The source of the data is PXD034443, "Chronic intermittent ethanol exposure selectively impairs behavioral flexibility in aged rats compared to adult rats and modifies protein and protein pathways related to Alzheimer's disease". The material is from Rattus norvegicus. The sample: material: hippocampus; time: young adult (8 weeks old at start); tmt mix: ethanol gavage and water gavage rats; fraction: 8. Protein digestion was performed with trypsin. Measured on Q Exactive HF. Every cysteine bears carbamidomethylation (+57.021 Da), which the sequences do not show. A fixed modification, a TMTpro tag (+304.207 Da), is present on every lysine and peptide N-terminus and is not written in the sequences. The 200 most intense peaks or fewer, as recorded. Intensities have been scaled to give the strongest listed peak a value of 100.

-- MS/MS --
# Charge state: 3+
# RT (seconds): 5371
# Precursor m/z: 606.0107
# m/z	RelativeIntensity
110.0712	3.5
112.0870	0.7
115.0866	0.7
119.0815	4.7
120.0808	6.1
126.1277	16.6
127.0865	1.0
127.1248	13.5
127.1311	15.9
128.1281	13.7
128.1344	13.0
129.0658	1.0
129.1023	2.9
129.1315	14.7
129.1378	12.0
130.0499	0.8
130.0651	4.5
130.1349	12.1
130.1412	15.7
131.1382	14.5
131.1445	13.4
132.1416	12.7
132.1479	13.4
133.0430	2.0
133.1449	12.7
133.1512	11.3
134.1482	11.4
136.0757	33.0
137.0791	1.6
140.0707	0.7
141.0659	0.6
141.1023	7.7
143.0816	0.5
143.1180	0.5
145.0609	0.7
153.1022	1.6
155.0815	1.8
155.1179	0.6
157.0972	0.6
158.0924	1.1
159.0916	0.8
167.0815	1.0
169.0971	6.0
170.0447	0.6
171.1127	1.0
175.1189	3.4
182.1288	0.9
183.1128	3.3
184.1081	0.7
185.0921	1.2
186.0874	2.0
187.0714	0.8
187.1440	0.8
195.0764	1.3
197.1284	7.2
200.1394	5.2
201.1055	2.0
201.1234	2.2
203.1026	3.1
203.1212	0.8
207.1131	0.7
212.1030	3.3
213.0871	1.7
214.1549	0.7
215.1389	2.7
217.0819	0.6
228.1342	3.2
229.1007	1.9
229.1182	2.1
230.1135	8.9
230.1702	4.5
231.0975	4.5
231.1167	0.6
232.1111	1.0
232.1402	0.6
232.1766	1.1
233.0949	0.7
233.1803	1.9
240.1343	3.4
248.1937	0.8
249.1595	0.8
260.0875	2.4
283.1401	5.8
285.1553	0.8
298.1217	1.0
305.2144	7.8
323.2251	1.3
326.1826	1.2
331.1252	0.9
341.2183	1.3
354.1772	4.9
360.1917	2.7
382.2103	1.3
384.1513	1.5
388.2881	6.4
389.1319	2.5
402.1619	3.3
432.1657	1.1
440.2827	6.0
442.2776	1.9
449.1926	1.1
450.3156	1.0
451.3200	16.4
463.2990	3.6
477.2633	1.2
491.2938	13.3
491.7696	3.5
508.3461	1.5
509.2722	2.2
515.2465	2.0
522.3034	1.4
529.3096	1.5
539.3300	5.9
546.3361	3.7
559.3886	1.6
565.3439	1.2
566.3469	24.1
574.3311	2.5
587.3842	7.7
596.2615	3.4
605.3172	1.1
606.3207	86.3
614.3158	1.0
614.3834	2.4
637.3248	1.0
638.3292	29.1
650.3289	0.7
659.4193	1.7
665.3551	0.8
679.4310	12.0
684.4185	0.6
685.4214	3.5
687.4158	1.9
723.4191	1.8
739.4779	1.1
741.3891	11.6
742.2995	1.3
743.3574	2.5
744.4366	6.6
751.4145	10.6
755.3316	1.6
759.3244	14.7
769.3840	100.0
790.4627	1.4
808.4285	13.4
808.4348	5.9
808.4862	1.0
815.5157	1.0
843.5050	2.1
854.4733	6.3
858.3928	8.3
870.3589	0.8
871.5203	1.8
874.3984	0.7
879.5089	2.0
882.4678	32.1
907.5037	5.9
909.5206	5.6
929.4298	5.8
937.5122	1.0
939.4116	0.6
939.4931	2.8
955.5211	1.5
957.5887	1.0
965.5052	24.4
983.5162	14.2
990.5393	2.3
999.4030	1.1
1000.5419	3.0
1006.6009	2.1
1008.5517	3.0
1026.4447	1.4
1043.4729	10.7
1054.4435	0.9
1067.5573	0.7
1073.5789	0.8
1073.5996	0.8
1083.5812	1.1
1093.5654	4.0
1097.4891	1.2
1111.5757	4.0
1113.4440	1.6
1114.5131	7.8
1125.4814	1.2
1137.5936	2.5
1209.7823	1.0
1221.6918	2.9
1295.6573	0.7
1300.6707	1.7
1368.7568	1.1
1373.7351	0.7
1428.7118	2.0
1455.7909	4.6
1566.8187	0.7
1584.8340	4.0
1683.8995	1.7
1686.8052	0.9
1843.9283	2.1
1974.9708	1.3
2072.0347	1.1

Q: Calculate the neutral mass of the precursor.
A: A neutral mass of 1815.010 Da follows from (m/z − 1.00728) × 3.

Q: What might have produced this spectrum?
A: WM(+15.99)IGVTEIDK (high)

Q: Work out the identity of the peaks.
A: tag reporter (126.1277), tag reporter (127.1248), tag reporter (127.1311), tag reporter (128.1281), tag reporter (128.1344), tag reporter (129.1315), tag reporter (129.1378), tag reporter (130.1349), tag reporter (130.1412), tag reporter (131.1382), tag reporter (131.1445), tag reporter (132.1416), tag reporter (132.1479), tag reporter (133.1449), tag reporter (133.1512), tag reporter (134.1482), imm(W) (159.0916), cleaved tag (305.2144), y1 (451.3200), a1 (463.2990), b1 (491.2938), y2 (566.3469), b2-CH4SO (574.3311), b2 (638.3292), y3 (679.4310), b3-CH4SO (687.4158), a3 (723.4191), b4-CH4SO (744.4366), b3 (751.4145), y4-H2O (790.4627), b4 (808.4348), b5-CH4SO (843.5050), a5 (879.5089), b5 (907.5037), y5 (909.5206), b6-H2O (990.5393), b6 (1008.5517), b7-CH4SO (1073.5996), b7 (1137.5936)

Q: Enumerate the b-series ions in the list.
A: b1, b2, b3, b4, b5, b6 and b7.